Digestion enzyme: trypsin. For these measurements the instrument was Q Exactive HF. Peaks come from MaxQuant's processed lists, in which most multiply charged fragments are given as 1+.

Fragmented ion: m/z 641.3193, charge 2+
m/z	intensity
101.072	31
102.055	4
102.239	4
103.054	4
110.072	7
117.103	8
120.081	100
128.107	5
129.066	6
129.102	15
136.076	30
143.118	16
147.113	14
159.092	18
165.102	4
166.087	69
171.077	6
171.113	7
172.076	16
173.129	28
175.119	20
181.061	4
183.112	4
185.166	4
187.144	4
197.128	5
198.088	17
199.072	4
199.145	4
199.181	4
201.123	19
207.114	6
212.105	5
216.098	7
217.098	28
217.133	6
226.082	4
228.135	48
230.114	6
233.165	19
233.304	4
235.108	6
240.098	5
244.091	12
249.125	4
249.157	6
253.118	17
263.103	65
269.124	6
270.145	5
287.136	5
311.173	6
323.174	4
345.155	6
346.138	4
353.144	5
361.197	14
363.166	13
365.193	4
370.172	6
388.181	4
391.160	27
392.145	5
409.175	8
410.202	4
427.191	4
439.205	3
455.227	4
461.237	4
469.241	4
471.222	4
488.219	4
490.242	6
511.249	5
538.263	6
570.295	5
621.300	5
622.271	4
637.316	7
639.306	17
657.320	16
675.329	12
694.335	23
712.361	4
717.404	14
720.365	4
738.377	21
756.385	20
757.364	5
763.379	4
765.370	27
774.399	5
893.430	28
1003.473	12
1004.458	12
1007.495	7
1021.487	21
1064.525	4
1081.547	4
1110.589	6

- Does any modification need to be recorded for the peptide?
  No, nothing to report.

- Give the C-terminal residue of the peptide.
  Arginine, i.e. R.

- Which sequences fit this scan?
    IFQQAGFEWR	almost certain

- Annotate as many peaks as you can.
    175.119 y1
  361.197 y2
  490.242 y3
  637.316 y4
  694.335 y5
  765.370 y6
  893.430 y7
  1021.487 y8
  511.249 y8 2+
  1003.473 y8-H2O
  1004.458 y8-NH3
  570.295 b5-H2O
  774.399 b7-H2O
  233.165 a2
  101.072 Imm-Q
  102.055 Imm-E
  120.081 Imm-F
  159.092 Imm-W

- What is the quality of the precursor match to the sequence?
  The calculated m/z is 641.3224, so the error is -4.8 ppm.

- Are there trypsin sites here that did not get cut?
  No missed sites.

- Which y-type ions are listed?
  y1, y2, y3, y4, y5, y6, y7 and y8.

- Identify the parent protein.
  3-isopropylmalate dehydratase (SMACR_01760, A0A8S8ZY95), residues 409 to 418.